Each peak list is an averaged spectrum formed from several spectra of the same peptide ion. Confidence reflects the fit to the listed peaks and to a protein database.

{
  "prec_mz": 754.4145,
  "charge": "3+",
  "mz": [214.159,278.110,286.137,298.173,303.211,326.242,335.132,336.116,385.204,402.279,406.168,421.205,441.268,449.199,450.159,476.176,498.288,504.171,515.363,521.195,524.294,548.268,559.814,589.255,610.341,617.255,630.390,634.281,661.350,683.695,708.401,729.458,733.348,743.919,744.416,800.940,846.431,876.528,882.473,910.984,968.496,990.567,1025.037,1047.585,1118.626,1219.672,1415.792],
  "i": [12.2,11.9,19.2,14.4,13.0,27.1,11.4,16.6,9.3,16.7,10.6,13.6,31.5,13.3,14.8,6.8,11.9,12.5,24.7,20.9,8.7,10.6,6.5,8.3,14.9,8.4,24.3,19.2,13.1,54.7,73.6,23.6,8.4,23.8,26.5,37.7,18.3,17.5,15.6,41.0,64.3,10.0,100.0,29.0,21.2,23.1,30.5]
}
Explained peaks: {"y19(2+)": 1025.037, "y13(2+)": 708.401, "y18(2+)": 968.496, "y19(3+)": 683.695, "y17(2+)": 910.984, "y15(2+)": 800.940, "b4": 441.268, "y13": 1415.792, "y9": 1047.585, "b3": 326.242, "y14(2+) isotope": 744.416, "y4": 515.363, "y5": 630.390, "y14(2+)": 743.919, "y6": 729.458, "y11": 1219.672, "y10": 1118.626, "LDG internal": 286.137, "b8": 846.431, "y7": 876.528, "y3": 402.279, "DGY internal": 336.116, "y16(2+)": 882.473, "y11(2+)": 610.341, "DGYN internal": 450.159, "PVT internal": 298.173, "LDGY internal": 449.199, "b6": 661.350, "y2": 303.211, "YN internal": 278.110, "b5": 498.288, "GYN internal": 335.132, "GYNA internal": 406.168, "y8": 990.567, "VLDG internal": 385.204, "y9(2+)": 524.294, "y10(2+)": 559.814}
Possible peptides:
* IVLDGYNAPVTAGNFVDLVKR (prob. 99%)
Molecular formula: C103H165N27O30
Theoretical neutral mass: 2260.2216 Da
Backbone bonds with an ion: 17 of 20
Stretches of unproven order: I1-V2, P9-V10, K20-R21

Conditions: The analysed material came from Zea mays. Which fragmentation method? CID.